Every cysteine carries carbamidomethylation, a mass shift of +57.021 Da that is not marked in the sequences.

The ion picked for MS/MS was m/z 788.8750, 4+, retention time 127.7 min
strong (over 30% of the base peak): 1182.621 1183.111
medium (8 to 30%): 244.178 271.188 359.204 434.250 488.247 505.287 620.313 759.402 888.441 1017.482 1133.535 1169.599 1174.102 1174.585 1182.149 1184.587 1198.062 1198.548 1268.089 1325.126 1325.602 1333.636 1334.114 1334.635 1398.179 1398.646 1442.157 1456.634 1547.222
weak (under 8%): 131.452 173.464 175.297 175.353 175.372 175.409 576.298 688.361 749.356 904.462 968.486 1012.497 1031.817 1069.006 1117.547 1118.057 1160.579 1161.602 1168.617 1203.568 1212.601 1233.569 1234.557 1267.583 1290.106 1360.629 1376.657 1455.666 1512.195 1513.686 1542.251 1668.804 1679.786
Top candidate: RPYADESLHFFQIGQESNEEAISEDLK
Conf.: very high
Modifications: none | Chemical formula: C138H206N36O49 | Precursor mass error: -0.8 ppm | Share of listed intensity explained: 36% | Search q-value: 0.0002 | Protein: Ankyrin-2 (Ank2, Q8C8R3) | Precursor neutral mass: 3151.471 Da
Peak annotations:
mz,ion
904.462,y8
244.178,z2
359.204,z3
488.247,z4
688.361,z6
759.402,z7
888.441,z8
1017.482,z9
1267.583,z22++
1360.629,z24++
1442.157,z25++
271.188,c2
434.250,c3
505.287,c4
620.313,c5
749.356,c6
1069.006,c18++
1133.535,c19++
1198.062,c20++
1233.569,c21++
1290.106,c22++
1333.636,c23++
1455.666,c25++
1512.195,c26++
1268.089,z22++ M+1

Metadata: This one is from Mus musculus. Recorded for this sample: run type: fraction series; strain: C57BL/6; material: hippocampus; extract: synaptosome fraction; treatment: DSSO cross-linking; fraction: SCX fraction 19. The peptides come from proteins digested with trypsin. Instrument = LTQ Orbitrap Elite; fragmentation = ETD.